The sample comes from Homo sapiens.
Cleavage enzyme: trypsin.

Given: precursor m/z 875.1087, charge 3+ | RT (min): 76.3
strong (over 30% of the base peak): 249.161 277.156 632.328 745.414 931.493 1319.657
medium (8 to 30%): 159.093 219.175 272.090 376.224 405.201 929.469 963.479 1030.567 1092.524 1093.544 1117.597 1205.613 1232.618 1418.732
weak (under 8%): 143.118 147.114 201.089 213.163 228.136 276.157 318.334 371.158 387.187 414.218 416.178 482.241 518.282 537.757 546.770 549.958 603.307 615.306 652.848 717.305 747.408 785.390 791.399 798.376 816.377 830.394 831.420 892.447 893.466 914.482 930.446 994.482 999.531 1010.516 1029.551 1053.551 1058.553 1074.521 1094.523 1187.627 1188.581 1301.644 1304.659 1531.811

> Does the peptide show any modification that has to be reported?
No, nothing to report.

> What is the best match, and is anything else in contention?
YIVTGEQTAELVSDSVWLNIEEK - 99%

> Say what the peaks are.
147.11 [y1]; 276.16 [y2]; 405.20 [y3]; 518.28 [y4]; 632.33 [y5]; 745.41 [y6]; 931.49 [y7]; 1030.57 [y8]; 1117.60 [y9]; 1232.62 [y10]; 1319.66 [y11]; 1418.73 [y12]; 1531.81 [y13]; 277.16 [b2]; 376.22 [b3]; 791.40 [b7]; 892.45 [b8]; 963.48 [b9]; 1092.52 [b10]; 1205.61 [b11]; 387.19 [y3-H2O]; 615.31 [y5-NH3]; 1301.64 [y11-H2O]; 1074.52 [b10-H2O]; 1188.58 [b11-NH3]; 249.16 [a2]; 201.09 [internal AE]; 213.16 [internal IV]; 228.14 [internal LN]; 414.22 [internal WLN]; 416.18 [internal TGEQ]; 159.09 [W immonium]

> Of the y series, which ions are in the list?
y1, y2, y3, y4, y5, y6, y7, y8, y9, y10, y11, y12 and y13.